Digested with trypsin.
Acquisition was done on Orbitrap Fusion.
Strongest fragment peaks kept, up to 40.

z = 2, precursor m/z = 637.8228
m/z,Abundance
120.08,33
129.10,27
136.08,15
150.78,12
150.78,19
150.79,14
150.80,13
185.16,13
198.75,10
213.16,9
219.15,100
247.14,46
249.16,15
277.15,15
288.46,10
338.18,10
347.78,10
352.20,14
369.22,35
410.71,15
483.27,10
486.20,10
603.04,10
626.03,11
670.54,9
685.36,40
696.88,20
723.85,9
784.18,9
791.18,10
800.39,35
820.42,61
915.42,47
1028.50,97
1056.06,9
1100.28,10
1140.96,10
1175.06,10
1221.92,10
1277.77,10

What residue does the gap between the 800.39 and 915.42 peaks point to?
The residue mass of aspartate (D) is 115.03, which matches the gap of 115.03.

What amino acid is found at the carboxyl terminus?
Residue: arginine (R).

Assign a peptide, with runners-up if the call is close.
#1 FVLDDTTNPPR (99%)

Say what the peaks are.
- a2, 219.15
- y9, 1028.50
- y8, 915.42
- b2, 247.14
- y6, 685.36
- y3, 369.22
- y7, 800.39
- imm. F, 120.08
- y3-NH3, 352.20
- int VL-CO, 185.16
- y4, 483.27
- int VL, 213.16

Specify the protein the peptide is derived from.
2'-phosphotransferase (CHLRE_03g193250v5, A0A2K3DYH6), residues 50 to 60.